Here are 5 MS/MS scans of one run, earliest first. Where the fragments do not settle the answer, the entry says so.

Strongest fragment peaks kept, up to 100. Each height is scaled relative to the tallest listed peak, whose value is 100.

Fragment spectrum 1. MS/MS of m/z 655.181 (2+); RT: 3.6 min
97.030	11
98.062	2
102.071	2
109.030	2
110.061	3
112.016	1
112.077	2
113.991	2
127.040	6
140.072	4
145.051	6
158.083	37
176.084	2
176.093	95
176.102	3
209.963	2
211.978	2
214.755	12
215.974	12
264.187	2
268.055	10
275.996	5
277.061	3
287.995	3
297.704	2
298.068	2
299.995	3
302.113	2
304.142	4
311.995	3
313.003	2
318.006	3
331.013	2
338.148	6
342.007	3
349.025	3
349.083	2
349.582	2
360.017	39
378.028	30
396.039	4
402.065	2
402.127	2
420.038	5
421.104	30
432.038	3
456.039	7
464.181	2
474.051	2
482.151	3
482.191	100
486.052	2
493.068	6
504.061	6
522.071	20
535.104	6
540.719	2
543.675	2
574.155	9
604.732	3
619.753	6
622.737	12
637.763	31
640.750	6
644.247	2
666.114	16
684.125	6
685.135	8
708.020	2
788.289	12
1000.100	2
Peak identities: no assignments
Assignment: not identified

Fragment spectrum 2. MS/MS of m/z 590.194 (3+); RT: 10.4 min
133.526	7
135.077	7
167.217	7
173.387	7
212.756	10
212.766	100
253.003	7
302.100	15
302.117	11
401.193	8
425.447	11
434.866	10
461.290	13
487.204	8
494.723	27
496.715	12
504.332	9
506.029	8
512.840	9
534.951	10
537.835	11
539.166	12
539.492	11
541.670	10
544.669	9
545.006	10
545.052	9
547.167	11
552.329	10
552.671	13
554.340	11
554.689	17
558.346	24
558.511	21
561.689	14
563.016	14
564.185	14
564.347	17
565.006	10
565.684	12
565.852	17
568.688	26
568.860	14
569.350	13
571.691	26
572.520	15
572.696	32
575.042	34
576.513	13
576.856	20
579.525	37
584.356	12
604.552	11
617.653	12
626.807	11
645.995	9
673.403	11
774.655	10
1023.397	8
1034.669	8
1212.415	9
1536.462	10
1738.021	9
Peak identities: no assignments
Assignment: no reliable match

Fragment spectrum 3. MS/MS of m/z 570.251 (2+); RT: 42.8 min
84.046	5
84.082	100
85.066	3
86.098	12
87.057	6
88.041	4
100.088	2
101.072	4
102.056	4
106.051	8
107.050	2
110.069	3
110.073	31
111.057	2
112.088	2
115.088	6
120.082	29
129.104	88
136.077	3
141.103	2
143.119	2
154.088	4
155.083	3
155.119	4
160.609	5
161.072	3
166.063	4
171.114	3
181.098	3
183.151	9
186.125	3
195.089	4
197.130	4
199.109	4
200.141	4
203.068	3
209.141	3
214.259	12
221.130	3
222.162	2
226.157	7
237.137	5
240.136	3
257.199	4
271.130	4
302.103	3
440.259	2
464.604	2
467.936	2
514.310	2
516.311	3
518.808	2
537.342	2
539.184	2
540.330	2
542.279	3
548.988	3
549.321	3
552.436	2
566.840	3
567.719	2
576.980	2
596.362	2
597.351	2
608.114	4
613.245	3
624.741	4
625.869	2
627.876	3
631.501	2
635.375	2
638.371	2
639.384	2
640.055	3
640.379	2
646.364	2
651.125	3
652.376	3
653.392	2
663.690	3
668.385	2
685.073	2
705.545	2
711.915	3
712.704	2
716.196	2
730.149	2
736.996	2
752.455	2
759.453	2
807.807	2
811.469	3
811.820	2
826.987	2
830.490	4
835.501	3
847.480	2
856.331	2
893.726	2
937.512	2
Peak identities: no assignments
Assignment: none found

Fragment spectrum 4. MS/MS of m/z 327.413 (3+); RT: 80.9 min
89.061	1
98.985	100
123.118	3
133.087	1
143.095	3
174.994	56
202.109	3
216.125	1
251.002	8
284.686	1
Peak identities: no assignments
Assignment: no peptide assigned

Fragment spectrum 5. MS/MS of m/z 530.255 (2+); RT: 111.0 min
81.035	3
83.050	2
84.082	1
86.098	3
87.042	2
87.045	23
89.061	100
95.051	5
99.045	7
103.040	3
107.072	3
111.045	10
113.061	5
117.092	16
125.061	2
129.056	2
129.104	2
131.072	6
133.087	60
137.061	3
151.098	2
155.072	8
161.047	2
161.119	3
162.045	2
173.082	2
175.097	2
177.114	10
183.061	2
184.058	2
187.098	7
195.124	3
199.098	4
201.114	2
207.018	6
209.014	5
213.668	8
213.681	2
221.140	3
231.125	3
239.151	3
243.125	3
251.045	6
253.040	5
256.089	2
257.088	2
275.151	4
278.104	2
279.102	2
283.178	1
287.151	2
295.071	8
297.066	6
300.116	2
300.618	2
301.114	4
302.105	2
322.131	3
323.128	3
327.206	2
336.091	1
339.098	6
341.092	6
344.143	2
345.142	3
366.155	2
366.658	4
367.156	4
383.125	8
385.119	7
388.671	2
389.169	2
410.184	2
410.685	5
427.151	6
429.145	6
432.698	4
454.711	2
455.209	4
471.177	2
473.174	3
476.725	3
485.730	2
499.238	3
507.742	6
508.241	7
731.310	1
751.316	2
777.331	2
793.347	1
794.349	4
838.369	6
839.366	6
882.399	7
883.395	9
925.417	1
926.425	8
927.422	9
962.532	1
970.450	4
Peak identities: no assignments
Assignment: none found

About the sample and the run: organism=Homo sapiens. Sample details: strain: HAP1; material: cultured cells; extract: HLA class I immunopeptides (W6/32 immunoprecipitation). The samples were not digested with a protease. Instrument used: Q Exactive HF. Fragmentation used: HCD.